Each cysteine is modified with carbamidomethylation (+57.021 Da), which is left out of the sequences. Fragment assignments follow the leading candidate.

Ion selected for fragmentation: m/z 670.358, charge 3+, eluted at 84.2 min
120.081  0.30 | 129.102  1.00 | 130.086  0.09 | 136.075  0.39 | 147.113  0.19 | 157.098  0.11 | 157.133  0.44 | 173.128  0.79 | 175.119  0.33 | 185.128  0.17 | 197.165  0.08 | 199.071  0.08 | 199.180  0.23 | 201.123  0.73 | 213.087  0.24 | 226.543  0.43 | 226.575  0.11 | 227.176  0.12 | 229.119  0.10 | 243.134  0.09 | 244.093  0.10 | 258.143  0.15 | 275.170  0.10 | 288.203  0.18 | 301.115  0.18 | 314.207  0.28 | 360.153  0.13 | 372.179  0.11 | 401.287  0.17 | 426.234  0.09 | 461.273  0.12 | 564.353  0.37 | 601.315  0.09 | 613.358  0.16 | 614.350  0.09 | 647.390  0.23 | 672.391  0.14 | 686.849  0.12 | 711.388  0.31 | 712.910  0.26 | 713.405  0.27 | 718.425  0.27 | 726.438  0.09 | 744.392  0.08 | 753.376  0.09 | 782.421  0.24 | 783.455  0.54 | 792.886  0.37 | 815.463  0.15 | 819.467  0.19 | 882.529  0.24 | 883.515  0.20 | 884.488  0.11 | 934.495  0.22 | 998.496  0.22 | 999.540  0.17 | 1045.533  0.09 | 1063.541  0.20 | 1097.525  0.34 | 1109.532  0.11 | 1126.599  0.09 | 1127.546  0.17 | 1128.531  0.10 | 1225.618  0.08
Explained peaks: 136.075: Imm-Y, 175.119: y1, 288.203: y2, 372.179: internal-LEE, 401.287: y3, 564.353: y4, 613.358: b5, 647.390: y5-CH4SO, 711.388: y5, 718.425: y6-CH4SO, 726.438: b6, 782.421: y6, 783.455: b7, 819.467: y7-CH4SO, 882.529: b8, 934.495: y8-CH4SO, 998.496: y8, 1063.541: y9-CH4SO, 1109.532: y9-H2O, 1126.599: b10, 1127.546: y9
Top candidate: KILEELGVEDTAM(+15.99)YLLR, 99%
Theoretical neutral mass: 2008.0551 Da
Explained intensity: 34%
Cleavages seen: 12 of 16
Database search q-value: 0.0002
Protein match: DNA-directed RNA polymerase subunit beta' (rpoC, H9UF08)
Location: 1413-1429
Organism: Fervidobacterium pennivorans
Measured neutral mass: 2008.052 Da

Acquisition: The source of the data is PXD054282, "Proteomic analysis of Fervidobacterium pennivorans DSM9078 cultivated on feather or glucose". Organism(s): Fervidobacterium pennivorans DSM 9078. Sample conditions: strain: DSM 9078; genome: CP003260. For digestion, trypsin was used. The instrument in this experiment was Orbitrap Exploris 480.